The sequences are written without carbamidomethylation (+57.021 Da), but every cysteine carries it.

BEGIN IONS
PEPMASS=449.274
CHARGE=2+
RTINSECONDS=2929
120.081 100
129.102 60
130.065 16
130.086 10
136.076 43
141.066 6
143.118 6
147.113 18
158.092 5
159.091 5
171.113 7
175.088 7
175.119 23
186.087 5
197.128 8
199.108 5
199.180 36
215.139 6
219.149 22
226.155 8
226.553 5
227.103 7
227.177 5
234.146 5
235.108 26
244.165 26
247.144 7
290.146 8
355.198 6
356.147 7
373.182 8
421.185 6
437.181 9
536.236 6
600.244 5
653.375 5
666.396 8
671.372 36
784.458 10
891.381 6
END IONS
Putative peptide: LLGLEQPK
Confidence: high, 99%
Mods: none | Bonds covered: 4 of 7 | From protein: Soluble lytic murein transglycosylase-like protein (Ferpe_1368, H9UD51) | Residues: 117-124
Peak identities: 147.113 -> y1; 244.165 -> y2; 671.372 -> y6; 784.458 -> y7; 227.177 -> b2; 129.102 -> y1-18; 130.086 -> y1-17; 226.155 -> y2-18; 355.198 -> y3-17; 199.180 -> a2

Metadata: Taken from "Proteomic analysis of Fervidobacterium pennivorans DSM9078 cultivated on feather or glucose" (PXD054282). The origin of the sample is Fervidobacterium pennivorans DSM 9078. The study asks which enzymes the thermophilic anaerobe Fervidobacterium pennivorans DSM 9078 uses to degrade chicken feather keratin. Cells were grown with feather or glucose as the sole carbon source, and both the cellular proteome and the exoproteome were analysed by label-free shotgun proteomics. Digestion enzyme: trypsin. Analysis was carried out on Orbitrap Exploris 480.